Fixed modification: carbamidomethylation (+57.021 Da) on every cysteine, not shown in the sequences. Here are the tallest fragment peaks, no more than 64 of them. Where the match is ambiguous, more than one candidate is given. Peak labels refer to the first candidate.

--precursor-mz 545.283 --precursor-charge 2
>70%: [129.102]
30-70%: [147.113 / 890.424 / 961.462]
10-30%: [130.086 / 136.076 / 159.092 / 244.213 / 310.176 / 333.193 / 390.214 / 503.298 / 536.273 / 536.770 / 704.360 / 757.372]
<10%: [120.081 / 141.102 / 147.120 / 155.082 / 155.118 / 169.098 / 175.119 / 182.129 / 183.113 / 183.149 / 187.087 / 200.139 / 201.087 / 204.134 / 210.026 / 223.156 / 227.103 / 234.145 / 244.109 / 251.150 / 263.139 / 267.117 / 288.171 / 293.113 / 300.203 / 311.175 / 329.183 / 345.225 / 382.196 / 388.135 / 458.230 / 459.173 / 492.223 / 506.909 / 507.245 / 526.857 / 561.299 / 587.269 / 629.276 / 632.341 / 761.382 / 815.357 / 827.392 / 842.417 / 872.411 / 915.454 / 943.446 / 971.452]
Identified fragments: y(1) +K 147.113 | y(2) +W 333.193 | y(3) +G 390.214 | y(4) +L 503.298 | y(5) +E 632.341 | y(6) +E 761.382 | y(7) +E 890.424 | y(8) +A 961.462 | b(2) +KA 200.139 | b(3) +E 329.183 | b(5) +EE 587.269 | b(7) +LG 757.372 | b(8) +W 943.446 | y(1)-H2O 129.102 | y(1)-NH3 130.086 | y(7)-H2O 872.411 | b(2)-H2O 182.129 | b(2)-NH3 183.113 | b(3)-H2O 311.175 | a(8) 915.454 | p-H2O++ 536.273 | p-NH3++ 536.770 | internal AE 201.087 | internal GW 244.109 | internal EEE 388.135 | internal AEEE 459.173 | Imm-W 159.092
Hits:
1) KAEEELGWK | 99%
PTMs: none
Chemical formula: C49H76N12O16
Monoisotopic mass: 1088.5502 Da
Cleavages seen: 8 of 8
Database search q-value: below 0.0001
Protein: UDP-glucose 4-epimerase (EHI_192050, C4M746)
Residues: 310-318
Protein's organism: Entamoeba histolytica
Precursor neutral mass: 1088.551 Da

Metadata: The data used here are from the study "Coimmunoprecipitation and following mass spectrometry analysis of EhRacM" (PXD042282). Species sampled: Entamoeba histolytica HM-1:IMSS. Sample details: strain: HM-1:IMSS; material: trophozoites; genotype: HA-EhRacM overexpression; treatment: DSP crosslinking; medium: BIS medium; extract: anti-HA co-immunoprecipitation eluate. Digestion protease: trypsin. Mass spectrometer: Orbitrap Fusion Lumos.